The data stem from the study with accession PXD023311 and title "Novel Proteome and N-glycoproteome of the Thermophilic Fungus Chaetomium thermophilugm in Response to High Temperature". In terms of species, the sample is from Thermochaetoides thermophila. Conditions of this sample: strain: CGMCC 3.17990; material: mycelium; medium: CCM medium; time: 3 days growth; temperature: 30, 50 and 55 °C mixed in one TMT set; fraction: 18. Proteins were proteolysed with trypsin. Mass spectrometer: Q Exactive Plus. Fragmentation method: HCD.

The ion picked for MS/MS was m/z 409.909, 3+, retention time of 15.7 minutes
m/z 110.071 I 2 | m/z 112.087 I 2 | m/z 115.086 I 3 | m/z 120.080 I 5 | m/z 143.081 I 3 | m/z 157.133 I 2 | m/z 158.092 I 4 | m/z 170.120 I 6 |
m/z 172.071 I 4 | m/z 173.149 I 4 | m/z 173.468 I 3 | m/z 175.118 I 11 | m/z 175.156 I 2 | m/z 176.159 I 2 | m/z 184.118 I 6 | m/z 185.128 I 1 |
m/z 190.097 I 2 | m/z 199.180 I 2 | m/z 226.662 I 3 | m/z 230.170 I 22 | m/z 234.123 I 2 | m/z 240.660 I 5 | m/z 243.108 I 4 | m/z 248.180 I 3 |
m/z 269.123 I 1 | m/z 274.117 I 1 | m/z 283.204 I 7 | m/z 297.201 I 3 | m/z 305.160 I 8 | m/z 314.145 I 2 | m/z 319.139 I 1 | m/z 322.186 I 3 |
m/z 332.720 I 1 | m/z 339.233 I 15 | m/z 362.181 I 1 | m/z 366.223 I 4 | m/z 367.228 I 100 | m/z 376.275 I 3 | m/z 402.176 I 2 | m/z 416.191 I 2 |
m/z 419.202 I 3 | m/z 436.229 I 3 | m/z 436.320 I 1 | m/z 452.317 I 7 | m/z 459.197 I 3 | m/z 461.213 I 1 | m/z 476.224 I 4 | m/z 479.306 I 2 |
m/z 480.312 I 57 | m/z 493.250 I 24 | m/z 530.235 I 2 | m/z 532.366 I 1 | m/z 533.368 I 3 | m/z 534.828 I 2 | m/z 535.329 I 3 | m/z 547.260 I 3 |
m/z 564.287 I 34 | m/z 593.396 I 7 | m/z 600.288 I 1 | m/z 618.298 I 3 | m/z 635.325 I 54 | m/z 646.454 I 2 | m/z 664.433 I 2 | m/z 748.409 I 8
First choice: (tmt)-HLLAAGNFR [99%]
Formula: C53[13C]4H91N16[15N]O13
Share of listed intensity explained: 85%
Backbone bonds with an ion: 8 of 8
Species: Chaetomium thermophilum
Order not fixed by the main ion series: none
Peak assignments: 367.228 = b1, 480.312 = b2, 635.325 = y6, 564.287 = y5, 493.250 = y4, 230.170 = cleaved tag, 339.233 = a1, 175.118 = y1, 305.160 = y2-17, 748.409 = y7, 452.317 = a2, 593.396 = b3, 184.118 = b1(2+), 120.080 = F immonium, 240.660 = b2(2+), 172.071 = internal GN, 243.108 = internal AGN, 476.224 = y4-17, 158.092 = y1-17, 297.201 = b3(2+), 419.202 = y3-17, 618.298 = y6-17, 115.086 = internal AA-28, 436.229 = y3, 143.081 = internal AA, 322.186 = y2, 547.260 = y5-17, 157.133 = internal LA-28, 664.433 = b4, 314.145 = internal AAGN, 110.071 = H immonium, 112.087 = R-17 immonium, 319.139 = internal GNF, 185.128 = internal LA, 332.720 = b4(2+)